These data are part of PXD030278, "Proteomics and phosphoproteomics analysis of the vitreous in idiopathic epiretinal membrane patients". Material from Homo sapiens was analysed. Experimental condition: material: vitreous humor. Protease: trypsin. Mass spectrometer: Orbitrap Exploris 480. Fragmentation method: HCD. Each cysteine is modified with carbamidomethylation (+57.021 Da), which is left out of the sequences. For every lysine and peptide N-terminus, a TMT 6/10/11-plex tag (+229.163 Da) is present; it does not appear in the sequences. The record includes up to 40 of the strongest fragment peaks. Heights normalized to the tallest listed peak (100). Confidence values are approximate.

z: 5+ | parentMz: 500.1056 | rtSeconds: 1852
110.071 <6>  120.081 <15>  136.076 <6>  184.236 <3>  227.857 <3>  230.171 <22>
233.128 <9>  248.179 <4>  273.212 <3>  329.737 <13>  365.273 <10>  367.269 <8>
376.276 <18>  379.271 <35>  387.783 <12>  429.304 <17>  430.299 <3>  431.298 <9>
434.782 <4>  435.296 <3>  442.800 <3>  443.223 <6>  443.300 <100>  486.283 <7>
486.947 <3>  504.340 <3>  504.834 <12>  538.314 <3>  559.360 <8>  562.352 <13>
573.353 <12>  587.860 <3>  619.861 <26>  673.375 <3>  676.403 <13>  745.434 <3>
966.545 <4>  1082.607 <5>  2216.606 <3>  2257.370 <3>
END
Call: AKVQPYLDDFQKK
Match probability: 99%
Calculated monoisotopic mass: 2495.4923 Da | Intensity explained: 71% | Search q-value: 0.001 | From protein: Apolipoprotein A-I (APOA1, P02647) | Residues: 119-131 | Taxon: Homo sapiens | Order taken from the database: A1-K2, P5-Y6
Labelled peaks: 376.28 is y1+ +K | 367.27 is y2++ +K | 431.30 is y3++ +Q | 504.83 is y4++ +F | 562.35 is y5++ +D | 619.86 is y6++ +D | 676.40 is y7++ +L | 329.74 is b2++ +AK | 379.27 is b3++ +V | 443.30 is b4++ +Q | 573.35 is b6++ +PY | 434.78 is b4-NH3++ | 273.21 is a1+ | 120.08 is imm. F | 136.08 is imm. Y | 230.17 is whole tag